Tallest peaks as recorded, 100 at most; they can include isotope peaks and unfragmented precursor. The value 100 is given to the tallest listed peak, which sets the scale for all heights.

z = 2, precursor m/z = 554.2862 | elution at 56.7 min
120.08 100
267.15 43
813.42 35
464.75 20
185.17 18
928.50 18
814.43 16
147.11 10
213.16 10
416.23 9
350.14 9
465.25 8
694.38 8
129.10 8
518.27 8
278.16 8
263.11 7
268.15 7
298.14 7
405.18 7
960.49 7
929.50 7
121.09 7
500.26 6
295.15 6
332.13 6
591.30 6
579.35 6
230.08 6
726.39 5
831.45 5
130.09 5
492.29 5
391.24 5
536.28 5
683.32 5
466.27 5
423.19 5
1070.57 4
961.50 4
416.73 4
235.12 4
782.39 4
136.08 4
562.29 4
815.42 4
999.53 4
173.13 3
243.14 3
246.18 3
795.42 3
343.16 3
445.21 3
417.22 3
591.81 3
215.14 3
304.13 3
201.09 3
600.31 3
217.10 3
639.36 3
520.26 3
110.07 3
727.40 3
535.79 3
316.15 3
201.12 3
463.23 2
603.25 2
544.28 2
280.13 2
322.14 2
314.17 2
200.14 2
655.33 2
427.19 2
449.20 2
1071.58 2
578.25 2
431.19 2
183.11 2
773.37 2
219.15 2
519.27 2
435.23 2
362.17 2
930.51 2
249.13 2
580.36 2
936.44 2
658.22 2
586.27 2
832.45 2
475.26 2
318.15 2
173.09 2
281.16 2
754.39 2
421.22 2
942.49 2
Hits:
- FFSSFTLMK, probability 99%
PTMs: none
Precursor mass error: +9.7 ppm
Cleavages seen: 8 of 8
Source protein: N-acetyl-D-glucosamine kinase (NAGK, Q9UJ70)
Species: Homo sapiens
Observed mass: 1106.558 Da
Stretches of unproven order: none
Ions assigned: 147.11 = y1, 278.16 = y2, 391.24 = y3, 492.29 = y4, 639.36 = y5, 726.39 = y6, 813.42 = y7, 960.49 = y8, 295.15 = b2, 129.10 = y1-H2O, 130.09 = y1-NH3, 475.26 = y4-NH3, 795.42 = y7-H2O, 942.49 = y8-H2O, 267.15 = a2, 215.14 = TL internal, 249.13 = FT internal, 304.13 = FSS-H2O internal, 322.14 = FSS internal, 423.19 = SSFT internal, 120.08 = imm(F), 121.09 = imm(F)+i, 268.15 = a2+i, 727.40 = y6+i, 814.43 = y7+i, 815.42 = y7+2i, 961.50 = y8+i

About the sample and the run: The sample derives from Homo sapiens. The technique used to fragment the peptides was HCD.